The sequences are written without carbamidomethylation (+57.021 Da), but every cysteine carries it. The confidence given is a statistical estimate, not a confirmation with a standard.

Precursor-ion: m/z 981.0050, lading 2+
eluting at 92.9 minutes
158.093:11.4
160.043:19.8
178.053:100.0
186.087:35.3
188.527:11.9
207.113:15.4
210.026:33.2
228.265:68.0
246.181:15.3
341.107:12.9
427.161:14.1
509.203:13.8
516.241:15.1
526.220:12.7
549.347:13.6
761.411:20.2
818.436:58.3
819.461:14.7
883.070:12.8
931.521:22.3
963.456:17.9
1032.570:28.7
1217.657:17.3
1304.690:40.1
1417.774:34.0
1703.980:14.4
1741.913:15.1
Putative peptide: NADGSVLSNATLGPDGFVVK (prob. 99%)
Mods: none
Chemical formula: C85H137N23O30
Monoisotopic mass: 1959.9902 Da
Mass error: +2.7 ppm
Backbone bonds with an ion: 10 of 19
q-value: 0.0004
Order taken from the database: N1-A2, D3-V6, N9-A10, P14-D15, G16-V18, V19-K20
Fragment ions: {"246.181": "y2 +VK", "549.347": "y5 +GFV", "761.411": "y7 +PD", "818.436": "y8 +G", "931.521": "y9 +L", "1032.570": "y10 +T", "1217.657": "y12 +NA", "1304.690": "y13 +S", "1417.774": "y14 +L", "186.087": "b2 +NA", "341.107": "b4-NH3", "427.161": "b5-H2O", "526.220": "b6-H2O", "158.093": "a2", "516.241": "PDGFV internal"}

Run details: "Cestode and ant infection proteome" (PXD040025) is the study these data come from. Source organism: Temnothorax nylanderi. Haemolymph in ammonium bicarbonate, reduced (DTT), alkylated (iodoacetamide), LysC/trypsin digested, C18 StageTip; nanoLC 50 cm C18, 90 min gradient, Orbitrap Exploris 480 Top20 DDA with HCD. The protein sample was treated with trypsin for digestion. Precursors were fragmented using HCD.